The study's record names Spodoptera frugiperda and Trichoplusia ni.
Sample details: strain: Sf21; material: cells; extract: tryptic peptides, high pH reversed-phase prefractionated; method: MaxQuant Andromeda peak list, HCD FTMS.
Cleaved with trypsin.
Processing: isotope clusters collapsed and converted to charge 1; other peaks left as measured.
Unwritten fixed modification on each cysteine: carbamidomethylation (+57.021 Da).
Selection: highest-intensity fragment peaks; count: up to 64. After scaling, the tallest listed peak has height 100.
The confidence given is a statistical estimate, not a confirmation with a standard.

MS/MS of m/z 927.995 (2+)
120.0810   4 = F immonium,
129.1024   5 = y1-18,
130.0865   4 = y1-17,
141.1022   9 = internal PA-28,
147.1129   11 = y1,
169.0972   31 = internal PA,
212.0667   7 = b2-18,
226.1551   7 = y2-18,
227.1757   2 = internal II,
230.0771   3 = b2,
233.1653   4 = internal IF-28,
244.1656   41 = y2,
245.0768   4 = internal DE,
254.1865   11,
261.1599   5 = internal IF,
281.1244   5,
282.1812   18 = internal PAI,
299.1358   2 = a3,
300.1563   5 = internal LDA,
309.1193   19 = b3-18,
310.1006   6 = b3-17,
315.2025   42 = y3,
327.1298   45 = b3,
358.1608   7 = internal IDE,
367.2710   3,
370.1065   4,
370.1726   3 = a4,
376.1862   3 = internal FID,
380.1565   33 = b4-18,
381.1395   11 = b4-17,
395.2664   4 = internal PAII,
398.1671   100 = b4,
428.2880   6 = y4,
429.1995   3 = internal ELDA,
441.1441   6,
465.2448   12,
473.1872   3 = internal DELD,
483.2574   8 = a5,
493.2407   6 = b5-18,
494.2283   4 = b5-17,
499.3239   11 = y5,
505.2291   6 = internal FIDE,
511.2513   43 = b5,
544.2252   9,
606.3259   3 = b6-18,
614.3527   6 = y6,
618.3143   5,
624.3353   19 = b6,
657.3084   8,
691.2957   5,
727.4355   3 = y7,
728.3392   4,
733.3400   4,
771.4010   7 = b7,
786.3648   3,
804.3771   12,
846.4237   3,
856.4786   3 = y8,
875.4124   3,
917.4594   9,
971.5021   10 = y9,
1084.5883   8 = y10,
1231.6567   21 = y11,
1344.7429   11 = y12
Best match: (fo)-NSPAIIFIDELDAIAPK, 90%
Mods: formylation on the N-terminus
Formula: C85H135N19O27
Explained intensity: 85%
Backbone bonds with an ion: 15 of 16
Neutral mass: 1853.975 Da
Stretches of unproven order: N1-S2